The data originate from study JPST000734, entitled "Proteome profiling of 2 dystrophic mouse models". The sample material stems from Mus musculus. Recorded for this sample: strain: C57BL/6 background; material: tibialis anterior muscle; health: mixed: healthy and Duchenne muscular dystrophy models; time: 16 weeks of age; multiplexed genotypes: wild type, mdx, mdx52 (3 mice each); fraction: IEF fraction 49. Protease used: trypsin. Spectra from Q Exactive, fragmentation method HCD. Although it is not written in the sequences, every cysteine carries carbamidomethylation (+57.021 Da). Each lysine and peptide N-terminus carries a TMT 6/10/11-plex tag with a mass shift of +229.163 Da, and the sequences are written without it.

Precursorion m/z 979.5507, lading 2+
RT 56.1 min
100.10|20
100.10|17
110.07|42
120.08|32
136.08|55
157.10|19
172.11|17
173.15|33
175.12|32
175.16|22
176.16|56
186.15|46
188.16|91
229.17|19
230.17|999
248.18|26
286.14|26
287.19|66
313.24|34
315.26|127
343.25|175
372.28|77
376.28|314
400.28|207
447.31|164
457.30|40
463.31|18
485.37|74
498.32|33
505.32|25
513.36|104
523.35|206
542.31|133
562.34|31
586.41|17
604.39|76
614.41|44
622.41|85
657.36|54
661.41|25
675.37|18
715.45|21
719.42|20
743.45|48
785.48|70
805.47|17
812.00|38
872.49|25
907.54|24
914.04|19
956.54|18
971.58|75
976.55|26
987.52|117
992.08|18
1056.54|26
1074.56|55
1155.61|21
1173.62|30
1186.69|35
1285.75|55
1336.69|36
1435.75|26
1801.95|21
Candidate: LGLTEEDSVYVFK (99%)
Mass error: +2.8 ppm
Backbone bonds with an ion: 12 of 12
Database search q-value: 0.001
Protein's organism: Mus musculus
Neutral mass: 1957.087 Da
Interpreted peaks: 120.08 = imm. F, 136.08 = imm. Y, 230.17 = tag ion, 315.26 = a1+, 343.25 = b1+, 372.28 = a2+, 376.28 = y1+, 400.28 = b2+, 485.37 = a3+, 513.36 = b3+, 523.35 = y2+, 586.41 = a4+, 614.41 = b4+, 622.41 = y3+, 715.45 = a5+, 743.45 = b5+, 785.48 = y4+, 872.49 = b6+, 971.58 = y6+, 987.52 = b7+, 1056.54 = b8-H2O+, 1074.56 = b8+, 1155.61 = b9-H2O+, 1173.62 = b9+, 1336.69 = b10+, 1435.75 = b11+